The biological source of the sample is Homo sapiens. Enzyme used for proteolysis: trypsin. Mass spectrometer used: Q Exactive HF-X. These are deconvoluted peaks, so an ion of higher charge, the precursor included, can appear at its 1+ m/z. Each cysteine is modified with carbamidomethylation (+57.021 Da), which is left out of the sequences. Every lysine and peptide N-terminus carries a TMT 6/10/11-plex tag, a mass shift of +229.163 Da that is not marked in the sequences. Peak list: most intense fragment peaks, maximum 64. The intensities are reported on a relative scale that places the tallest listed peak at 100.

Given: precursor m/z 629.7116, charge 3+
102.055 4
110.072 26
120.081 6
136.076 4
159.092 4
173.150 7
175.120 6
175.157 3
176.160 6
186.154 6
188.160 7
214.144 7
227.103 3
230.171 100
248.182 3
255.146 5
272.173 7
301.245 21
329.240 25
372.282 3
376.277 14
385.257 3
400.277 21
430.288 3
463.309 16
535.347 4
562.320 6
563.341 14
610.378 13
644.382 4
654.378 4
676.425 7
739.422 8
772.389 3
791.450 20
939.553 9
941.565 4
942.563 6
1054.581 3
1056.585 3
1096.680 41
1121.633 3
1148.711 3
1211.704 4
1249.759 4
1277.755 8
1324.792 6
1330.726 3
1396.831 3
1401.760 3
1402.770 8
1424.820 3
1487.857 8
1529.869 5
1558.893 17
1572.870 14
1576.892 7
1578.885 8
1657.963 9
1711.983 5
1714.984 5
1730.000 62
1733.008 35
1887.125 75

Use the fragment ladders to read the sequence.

Precursor m/z = 629.7116, charge = 3+, neutral mass = 1886.113 Da.

The y series goes from the C-terminus, and its starting value is water plus a proton (19.018):
y1 376.277: +357.259 = K(+229.16)
y2 463.309: +87.032 = S
y3 610.378: +147.069 = F
y4 739.422: +129.044 = E
y5 1096.680: +357.258 = K(+229.16)
y6 1211.704: +115.024 = D
y7 1324.792: +113.088 = L/I
y8 1487.857: +163.065 = Y
y9 1558.893: +71.036 = A
From the last y ion up to MH+: 328.23 = V with the terminal +229.16

In the b series, reading runs from the N-terminus and begins at a proton (1.007):
b1 329.240: +328.233 = V with the terminal +229.16
b2 400.277: +71.037 = A
b3 563.341: +163.064 = Y
b4 676.425: +113.084 = L/I
b5 791.450: +115.025 = D
b6 1148.711: +357.261 = K(+229.16)
b7 1277.755: +129.044 = E
b8 1424.820: +147.065 = F
From the last b ion to the whole peptide (MH+ - H2O): 444.29 = possibly K(+229.16) + S (order not shown)

Peptide match VAYLDKEFSK; calc. mass 1886.112 Da. Telling L from I takes more than these masses.

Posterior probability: 99%
Fragment assignments:
* 376.277 = y1
* 463.309 = y2
* 610.378 = y3
* 739.422 = y4
* 1096.680 = y5
* 1211.704 = y6
* 1324.792 = y7
* 1487.857 = y8
* 1558.893 = y9
* 329.240 = b1
* 400.277 = b2
* 563.341 = b3
* 676.425 = b4
* 791.450 = b5
* 1148.711 = b6
* 1277.755 = b7
* 1424.820 = b8
* 301.245 = a1
* 372.282 = a2
* 535.347 = a3
* 1249.759 = a7
* 1396.831 = a8
* 1887.125 = precursor
* 102.055 = imm(E)
* 120.081 = imm(F)
* 136.076 = imm(Y)
* 230.171 = whole tag